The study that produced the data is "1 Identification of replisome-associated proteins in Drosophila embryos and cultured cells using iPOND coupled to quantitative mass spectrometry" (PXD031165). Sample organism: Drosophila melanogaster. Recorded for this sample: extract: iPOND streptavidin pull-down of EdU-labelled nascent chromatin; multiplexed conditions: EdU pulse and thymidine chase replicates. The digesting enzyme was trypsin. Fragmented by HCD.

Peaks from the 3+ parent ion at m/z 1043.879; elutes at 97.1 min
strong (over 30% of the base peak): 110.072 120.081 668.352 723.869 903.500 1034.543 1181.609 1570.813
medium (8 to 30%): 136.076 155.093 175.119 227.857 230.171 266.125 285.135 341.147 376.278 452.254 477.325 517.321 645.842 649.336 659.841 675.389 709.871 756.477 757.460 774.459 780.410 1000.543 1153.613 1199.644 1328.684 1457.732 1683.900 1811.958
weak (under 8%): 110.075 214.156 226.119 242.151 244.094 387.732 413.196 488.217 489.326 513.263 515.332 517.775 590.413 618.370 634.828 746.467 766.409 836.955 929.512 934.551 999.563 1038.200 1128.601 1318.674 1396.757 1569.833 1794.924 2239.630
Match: (tmt)-STVTGVEMFHQILEEAQAGDQ(deam)LGALVR
Confidence: probable, 85%
Alternatives: (tmt)-STVTGVEMFHQILEEAQ(deam)AGDQLGALVR - outside chance, 5%
Positional isomers that this scan does not fully resolve.
PTMs: a TMT 6/10/11-plex tag on the N-terminus and deamidation on Q21 | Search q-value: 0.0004 | Measured neutral mass: 3128.615 Da
Ion assignments (first sequence):
175.12 y1+
515.33 y5+
757.46 y7+
929.51 y9+
1000.54 y10+
1128.60 y11+
1199.64 y12+
1328.68 y13+
1457.73 y14+
1570.81 y15+
1683.90 y16+
1811.96 y17+
517.32 b3+
618.37 b4+
675.39 b5+
774.46 b6+
903.50 b7+
1034.54 b8+
1181.61 b9+
1318.67 b10+
659.84 b10++
723.87 b11++
780.41 b12++
836.96 b13++
1794.92 y17-NH3+
489.33 a3+
746.47 a6+
1153.61 a9+
1038.20 parent-NH3+++
214.16 int QI-CO
242.15 int QI
244.09 int AGD
266.13 int HQ
285.14 int FH
413.20 int FHQ
110.07 immonium H
120.08 immonium F
230.17 tag ion